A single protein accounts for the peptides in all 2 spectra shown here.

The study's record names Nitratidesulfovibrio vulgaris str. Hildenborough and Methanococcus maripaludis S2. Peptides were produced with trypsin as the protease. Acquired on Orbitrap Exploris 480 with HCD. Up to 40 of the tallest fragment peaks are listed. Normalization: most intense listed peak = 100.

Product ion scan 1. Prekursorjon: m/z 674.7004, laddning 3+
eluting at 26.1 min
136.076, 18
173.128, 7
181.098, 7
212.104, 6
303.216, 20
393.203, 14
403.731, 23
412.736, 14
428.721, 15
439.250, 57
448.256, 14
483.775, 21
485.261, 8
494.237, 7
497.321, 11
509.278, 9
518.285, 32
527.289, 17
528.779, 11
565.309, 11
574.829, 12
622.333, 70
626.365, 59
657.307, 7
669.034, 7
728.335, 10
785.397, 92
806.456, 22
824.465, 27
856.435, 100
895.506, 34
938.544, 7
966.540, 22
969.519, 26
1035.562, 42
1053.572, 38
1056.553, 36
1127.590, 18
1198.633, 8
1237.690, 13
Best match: RIINEPTAASLAYGFDRK
Conf.: almost certain
Next best: n/a
Fragment matches: immonium Y at 136.076, y2 at 303.216, y6^2 at 393.203, b7-H2O^2 at 403.731, b7^2 at 412.736, y7^2 at 428.721, b8-H2O^2 at 439.250, b8^2 at 448.256, b9^2 at 483.775, y8^2 at 485.261, b4 at 497.321, b10-H2O^2 at 518.285, b10^2 at 527.289, y9^2 at 528.779, y4 at 565.309, b11-H2O^2 at 574.829, y5 at 622.333, b5 at 626.365, y6 at 785.397, b7-H2O at 806.456, b7 at 824.465, y7 at 856.435, b8 at 895.506, a9 at 938.544, b9 at 966.540, y8 at 969.519, b10-H2O at 1035.562, b10 at 1053.572, y9 at 1056.553, y10 at 1127.590, y11 at 1198.633, b12 at 1237.690

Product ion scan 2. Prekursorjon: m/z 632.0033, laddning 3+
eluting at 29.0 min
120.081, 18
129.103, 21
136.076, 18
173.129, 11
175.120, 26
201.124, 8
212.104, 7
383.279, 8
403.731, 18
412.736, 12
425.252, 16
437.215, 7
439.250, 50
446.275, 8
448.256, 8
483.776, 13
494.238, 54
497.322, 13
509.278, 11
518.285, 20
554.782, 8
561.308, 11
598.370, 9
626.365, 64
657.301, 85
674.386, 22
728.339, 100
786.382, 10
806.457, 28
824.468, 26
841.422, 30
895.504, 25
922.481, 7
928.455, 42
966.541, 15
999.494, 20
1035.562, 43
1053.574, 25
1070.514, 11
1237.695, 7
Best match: RIINEPTAASLAYGFDR
Conf.: almost certain
Next best: n/a
Fragment matches: immonium F at 120.081, immonium Y at 136.076, SL-CO internal at 173.129, y1 at 175.120, SL internal at 201.124, b3 at 383.279, b7-H2O^2 at 403.731, b7^2 at 412.736, y3 at 437.215, b8-H2O^2 at 439.250, b8^2 at 448.256, b9^2 at 483.776, y4 at 494.238, b4 at 497.322, b10-H2O^2 at 518.285, a5 at 598.370, b5 at 626.365, y5 at 657.301, y6 at 728.339, b7-H2O at 806.457, b7 at 824.468, y7 at 841.422, b8 at 895.504, y8 at 928.455, b9 at 966.541, y9 at 999.494, b10-H2O at 1035.562, b10 at 1053.574, b12 at 1237.695

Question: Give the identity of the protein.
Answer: Chaperone protein DnaK (dnaK, Q72DW8, Nitratidesulfovibrio vulgaris).

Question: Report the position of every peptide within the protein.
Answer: RIINEPTAASLAYGFDR (166-182), RIINEPTAASLAYGFDRK (166-183).

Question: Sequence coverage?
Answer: 18/636 residues (3%).